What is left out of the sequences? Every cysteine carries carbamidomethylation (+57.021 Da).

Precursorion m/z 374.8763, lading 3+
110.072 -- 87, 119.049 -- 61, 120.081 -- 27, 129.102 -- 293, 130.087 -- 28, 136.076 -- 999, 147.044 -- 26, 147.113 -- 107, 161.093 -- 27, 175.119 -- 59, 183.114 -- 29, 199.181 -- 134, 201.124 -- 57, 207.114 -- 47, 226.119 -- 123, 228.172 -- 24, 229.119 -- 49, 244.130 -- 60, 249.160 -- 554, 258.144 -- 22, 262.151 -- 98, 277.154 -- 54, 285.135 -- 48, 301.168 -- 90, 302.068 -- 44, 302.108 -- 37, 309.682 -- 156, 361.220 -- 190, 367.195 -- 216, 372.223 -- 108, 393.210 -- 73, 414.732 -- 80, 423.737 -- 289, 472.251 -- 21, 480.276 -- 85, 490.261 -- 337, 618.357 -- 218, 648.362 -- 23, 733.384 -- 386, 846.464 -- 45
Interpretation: YIIDKEVSR (prob. 0.99)
Modified residues: none
Theoretical neutral mass: 1121.6081 Da
Precursor error: -0.9 ppm
Intensity explained: 75%
Cleavages seen: 8 of 8
Protein match: Threonine--tRNA ligase (thrS, A0A3Q8C9X4)
Position in protein: 279-287
Species: Liquorilactobacillus hordei
Neutral mass: 1121.607 Da
Residues whose order the peaks leave open: none
Fragment matches:
mz,ion
136.08,imm Y
175.12,y1+
201.12,int(ID-CO)
229.12,int(ID)
244.13,int(DK)
249.16,a2+
258.14,int(KE)
262.15,y2+
277.15,b2+
301.17,y5-NH3++
309.68,y5++
361.22,y3+
367.20,y6++
414.73,y7-H2O++
423.74,y7++
472.25,y4-H2O+
480.28,y8++
490.26,y4+
618.36,y5+
733.38,y6+
846.46,y7+

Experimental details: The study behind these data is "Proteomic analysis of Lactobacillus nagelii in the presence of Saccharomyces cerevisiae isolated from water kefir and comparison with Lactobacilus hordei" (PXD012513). Sample details: organism: Liquorilactobacillus hordei; strain: TMW 1.1822; material: whole culture cells; treatment: none (single culture); time: 10 hour; medium: water kefir medium. The digesting enzyme was trypsin. Peptides were fragmented with HCD and the spectra were recorded on Q Exactive HF.